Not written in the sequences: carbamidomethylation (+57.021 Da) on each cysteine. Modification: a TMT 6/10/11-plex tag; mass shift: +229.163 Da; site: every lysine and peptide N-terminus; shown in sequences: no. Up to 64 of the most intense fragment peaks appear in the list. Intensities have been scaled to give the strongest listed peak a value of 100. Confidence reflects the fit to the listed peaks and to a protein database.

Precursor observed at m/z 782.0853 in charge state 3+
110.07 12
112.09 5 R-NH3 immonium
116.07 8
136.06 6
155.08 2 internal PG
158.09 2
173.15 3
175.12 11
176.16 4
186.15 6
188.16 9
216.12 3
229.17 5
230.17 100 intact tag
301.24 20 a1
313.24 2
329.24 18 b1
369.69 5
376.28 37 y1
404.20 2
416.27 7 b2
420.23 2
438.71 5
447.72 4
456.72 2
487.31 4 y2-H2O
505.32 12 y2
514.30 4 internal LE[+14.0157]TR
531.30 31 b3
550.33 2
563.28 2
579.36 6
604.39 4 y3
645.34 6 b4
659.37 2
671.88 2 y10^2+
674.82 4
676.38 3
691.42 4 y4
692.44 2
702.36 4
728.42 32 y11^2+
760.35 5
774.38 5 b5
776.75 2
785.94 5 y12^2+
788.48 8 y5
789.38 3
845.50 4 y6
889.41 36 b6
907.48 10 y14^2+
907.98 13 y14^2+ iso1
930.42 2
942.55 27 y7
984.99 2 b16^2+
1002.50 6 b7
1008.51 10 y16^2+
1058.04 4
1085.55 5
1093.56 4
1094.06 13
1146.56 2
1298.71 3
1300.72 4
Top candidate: VSDNEDLE[+14.0157]TRPGPSVEK - 0.80 or VSDNEDLETR[+14.0157]PGPSVEK - 0.10
Precursor neutral mass: 2343.234 Da

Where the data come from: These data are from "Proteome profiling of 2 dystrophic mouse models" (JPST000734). Sample from Mus musculus. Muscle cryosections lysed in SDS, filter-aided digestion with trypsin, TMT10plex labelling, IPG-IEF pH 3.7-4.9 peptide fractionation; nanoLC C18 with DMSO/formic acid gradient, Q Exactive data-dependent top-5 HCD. Experimental condition: strain: C57BL/6 background; material: tibialis anterior muscle; health: mixed: healthy and Duchenne muscular dystrophy models; time: 16 weeks of age; multiplexed genotypes: wild type, mdx, mdx52 (3 mice each); fraction: IEF fraction 39. Protein digestion was performed with trypsin. Instrument: Q Exactive; fragmentation: HCD.